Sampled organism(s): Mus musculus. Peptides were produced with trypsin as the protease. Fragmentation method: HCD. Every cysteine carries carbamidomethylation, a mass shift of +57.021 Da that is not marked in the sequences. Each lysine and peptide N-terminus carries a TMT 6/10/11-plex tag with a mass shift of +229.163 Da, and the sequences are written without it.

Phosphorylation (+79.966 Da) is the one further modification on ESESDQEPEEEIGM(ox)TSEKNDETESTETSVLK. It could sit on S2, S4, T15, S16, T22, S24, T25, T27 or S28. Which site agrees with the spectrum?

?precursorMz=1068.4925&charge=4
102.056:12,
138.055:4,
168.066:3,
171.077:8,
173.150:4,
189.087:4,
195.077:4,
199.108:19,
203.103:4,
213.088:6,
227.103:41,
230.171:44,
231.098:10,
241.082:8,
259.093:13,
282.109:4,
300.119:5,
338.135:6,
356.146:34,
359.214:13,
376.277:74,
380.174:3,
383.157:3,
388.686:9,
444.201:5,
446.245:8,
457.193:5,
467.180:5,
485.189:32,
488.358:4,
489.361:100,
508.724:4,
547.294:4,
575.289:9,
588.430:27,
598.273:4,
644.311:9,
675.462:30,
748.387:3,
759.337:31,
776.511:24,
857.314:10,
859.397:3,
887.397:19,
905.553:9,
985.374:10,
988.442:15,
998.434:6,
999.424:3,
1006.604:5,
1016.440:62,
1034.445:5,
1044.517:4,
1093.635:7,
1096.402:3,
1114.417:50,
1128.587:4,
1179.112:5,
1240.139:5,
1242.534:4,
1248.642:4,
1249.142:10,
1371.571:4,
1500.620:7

The peptide is ESES(ph)DQEPEEEIGM(ox)TSEKNDETESTETSVLK; the site is S4. S4 fits b2 at 446.245 and b3 at 575.289; the alternative, S2, fails to. The modification must be on S4, not on T15, to fit b5 at 857.314, b6 at 985.374 and b7 at 1114.417. For b5 at 857.314, b6 at 985.374 and b7 at 1114.417, S4 gives a match and placement on S16 gives none.

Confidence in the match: very high
Peak labels: y1 = 376.277, y2 = 489.361, y3 = 588.430, y4 = 675.462, y5 = 776.511, y6 = 905.553, y7 = 1006.604, y8 = 1093.635, b1 = 359.214, b2 = 446.245, b3 = 575.289, b5 = 857.314, b6 = 985.374, b7 = 1114.417, b4-H3PO4 = 644.311, b5-H3PO4 = 759.337, b6-H3PO4 = 887.397, b7-H3PO4 = 1016.440, b7-H2O = 1096.402, b9-H3PO4 = 1242.534, b10-H3PO4 = 1371.571, b11-H3PO4 = 1500.620, a3 = 547.294, TS-H2O internal = 171.077, TS internal = 189.087, EP-CO internal = 199.108, ET-CO internal = 203.103, ET-H2O internal = 213.088, EP internal = 227.103, ET internal = 231.098, EE-H2O internal = 241.082, EE internal = 259.093, EPE-H2O internal = 338.135, EPE internal = 356.146, EPEE internal = 485.189, PEEEI internal = 598.273, immonium E = 102.056, tag ion = 230.171